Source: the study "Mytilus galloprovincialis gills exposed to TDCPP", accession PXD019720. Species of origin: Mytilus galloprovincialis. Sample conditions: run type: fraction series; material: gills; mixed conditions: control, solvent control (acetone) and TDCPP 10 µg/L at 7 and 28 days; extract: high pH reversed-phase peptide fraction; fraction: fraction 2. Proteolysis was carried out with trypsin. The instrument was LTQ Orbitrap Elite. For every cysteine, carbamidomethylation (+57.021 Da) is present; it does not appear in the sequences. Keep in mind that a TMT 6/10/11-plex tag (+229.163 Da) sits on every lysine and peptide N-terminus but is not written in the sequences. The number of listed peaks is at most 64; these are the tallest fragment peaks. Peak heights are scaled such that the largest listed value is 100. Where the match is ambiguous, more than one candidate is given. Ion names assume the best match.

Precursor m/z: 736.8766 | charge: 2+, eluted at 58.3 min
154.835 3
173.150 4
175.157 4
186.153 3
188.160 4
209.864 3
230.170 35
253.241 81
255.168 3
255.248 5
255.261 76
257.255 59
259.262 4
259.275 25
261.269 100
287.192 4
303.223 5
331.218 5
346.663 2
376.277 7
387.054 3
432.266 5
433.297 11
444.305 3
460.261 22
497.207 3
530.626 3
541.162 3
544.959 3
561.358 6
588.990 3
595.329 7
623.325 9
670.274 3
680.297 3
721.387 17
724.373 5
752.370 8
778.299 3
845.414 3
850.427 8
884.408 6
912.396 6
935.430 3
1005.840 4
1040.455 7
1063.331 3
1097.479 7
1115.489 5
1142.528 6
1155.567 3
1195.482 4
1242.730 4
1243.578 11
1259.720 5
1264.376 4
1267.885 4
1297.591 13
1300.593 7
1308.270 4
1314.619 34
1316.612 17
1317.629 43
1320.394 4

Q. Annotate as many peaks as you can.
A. 230.170 = cleaved tag | 460.261 = b2 | 721.387 = y4 | 433.297 = y2 | 623.325 = b3 | 850.427 = y5 | 752.370 = b4 | 595.329 = a3 | 1097.479 = b7 | 376.277 = y1 | 1040.455 = b6 | 912.396 = b5 | 884.408 = a5 | 1142.528 = y7 | 561.358 = y3 | 724.373 = a4 | 432.266 = a2 | 331.218 = b1 | 303.223 = a1

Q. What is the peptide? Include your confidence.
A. TEYECQGK (confident, 99%)

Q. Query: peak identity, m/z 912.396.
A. The ion at m/z 912.396 is b5, corresponding to the first 5 residues (TEYEC), charge 1+.

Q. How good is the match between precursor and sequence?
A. m/z (calc) = 736.8764; error = +0.3 ppm.

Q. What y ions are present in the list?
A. y1, y2, y3, y4, y5 and y7.

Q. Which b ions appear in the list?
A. b1, b2, b3, b4, b5, b6 and b7.